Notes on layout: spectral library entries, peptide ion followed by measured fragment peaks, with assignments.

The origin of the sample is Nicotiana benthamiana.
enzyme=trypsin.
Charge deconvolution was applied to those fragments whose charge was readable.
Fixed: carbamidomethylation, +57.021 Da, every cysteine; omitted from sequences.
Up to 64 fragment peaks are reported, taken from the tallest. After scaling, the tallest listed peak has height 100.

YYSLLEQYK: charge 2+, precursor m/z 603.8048
101.071/6 [imm. Q]
110.071/5
114.091/4
120.081/18
129.102/38 [y1-H2O]
130.086/11 [y1-NH3]
131.081/12
136.076/100 [imm. Y]
147.113/37 [y1]
155.081/4
157.133/5
159.076/10
169.133/5
173.128/11
175.119/8
185.165/19
197.128/7
199.180/9
201.123/12
213.160/18
225.123/4
227.175/9
229.118/8
247.144/5
249.159/8
258.108/4
260.197/56
262.139/4
284.124/5
299.139/52 [a2]
310.177/5 [y2]
327.134/11 [b2]
344.145/71
357.177/5
375.224/30
415.164/6
429.234/21
438.234/6 [y3]
457.230/11
490.253/7
504.245/5
567.275/8 [y4]
585.326/9
594.311/6
648.372/5
680.361/16 [y5]
697.315/6
732.444/7
793.446/10 [y6]
810.403/5
859.444/7
880.477/66 [y7]
964.598/6
980.506/5
981.491/8
1043.540/11 [y8]
1052.510/8
1206.671/88
1385.711/6
1439.755/4
1482.761/28
1577.837/5
1595.846/8
1649.869/8
Estimated confidence: very high, 99%

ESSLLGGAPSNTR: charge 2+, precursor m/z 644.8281
102.055/3 [a1]
110.071/3
120.081/2
128.107/9
129.102/7
130.086/2
136.076/4
147.113/5
155.118/2
157.097/5 [internal PS-CO]
173.128/5 [internal SL-CO]
175.119/9 [y1]
185.092/4 [internal PS]
185.165/5
199.071/3 [b2-H2O]
201.123/5 [internal SL]
215.139/3
217.082/3 [b2]
228.135/2 [internal LGG]
243.133/3
249.098/3
267.108/5
268.092/3
270.144/3 [internal SSL-H2O]
284.160/2
286.103/16 [b3-H2O]
288.155/3 [internal SSL]
303.177/8
304.114/10 [b3]
353.182/4
366.177/5
371.193/7
373.208/9
381.177/4
386.203/3
389.204/6 [a4]
399.187/14 [b4-H2O]
417.198/6 [b4]
502.287/2
545.262/9
574.294/25 [y5]
580.346/5
600.837/3
626.316/3 [b7-H2O]
682.412/2
702.352/18 [y7]
759.373/100 [y8]
872.457/41 [y9]
889.464/2
916.562/4
923.594/4
985.543/3 [y10]
1004.488/8
1022.660/4
1072.574/3 [y11]
1077.504/2
1103.612/6
1113.529/3
1115.520/2
1270.518/3
1270.639/7
1270.756/2
1288.656/48 [p]
1288.770/34
Estimated confidence: very high, 99%

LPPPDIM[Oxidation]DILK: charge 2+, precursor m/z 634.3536
102.055/3
120.081/6
126.055/7
129.102/8 [y1-H2O]
130.086/3 [y1-NH3]
136.076/8
143.118/15
147.113/8 [y1]
155.081/2
159.076/2
171.113/8
173.092/4
175.119/5
183.149/26 [a2]
185.092/7
186.124/2
195.113/3
201.087/3
211.144/19 [b2]
213.087/4
228.133/3
249.160/2
260.197/2 [y2]
286.139/4
308.197/3 [b3]
373.280/2 [y3]
442.764/3
472.323/4
486.763/8
491.289/14
575.350/2
587.350/4
599.387/8
680.370/2
685.284/3 [internal PPDIM[Oxidation]D]
698.455/3
743.442/3
744.369/6
762.379/5 [b7-H2O]
787.467/2
788.470/4
798.371/2
799.504/15
875.467/2
884.520/9
885.521/42
896.508/5 [y8-CH4SO]
898.571/4
911.454/3
960.506/21 [y8]
972.518/9
981.569/4
982.575/92
993.561/25 [y9-CH4SO]
1010.526/2
1012.615/8
1039.543/3 [y9-H2O]
1057.558/100 [y9]
1069.570/47
1090.613/9 [y10-CH4SO]
1097.601/5
1154.611/51 [y10]
1249.694/2
1274.677/4
Estimated confidence: very high, 99%

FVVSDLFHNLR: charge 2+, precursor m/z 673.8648
102.055/2
110.071/4 [imm. H]
120.081/35 [imm. F]
129.102/7
130.065/2
130.086/3
136.076/7
147.113/4
157.133/12
159.092/6
169.133/5
171.149/2
175.119/10 [y1]
183.149/2
185.128/6
185.164/3
187.107/2 [internal VS]
187.144/4
197.128/4
201.123/3
213.160/2
215.139/5
219.149/54 [a2]
242.150/2
243.134/3
244.165/4
247.144/44 [b2]
288.203/3 [y2]
302.134/4 [internal VSD]
314.207/2
323.133/2
341.162/3
346.212/5 [b3]
402.246/6 [y3]
539.305/15 [y4]
548.272/3 [b5]
562.288/2
686.372/23 [y5]
728.453/10
799.457/22 [y6]
818.413/5
819.421/12
892.480/4
914.484/21 [y7]
923.489/4
984.492/2 [y8-NH3]
994.529/9
1001.516/79 [y8]
1062.520/4
1082.566/7 [y9-H2O]
1100.584/100 [y9]
1150.685/3
1159.569/3
1159.578/3
1199.654/11 [y10]
1328.716/3
1576.764/2
1640.764/3
1687.740/4
1753.850/3
1816.804/3
1834.813/7
2450.193/3
2521.232/3
Estimated confidence: very high, 99%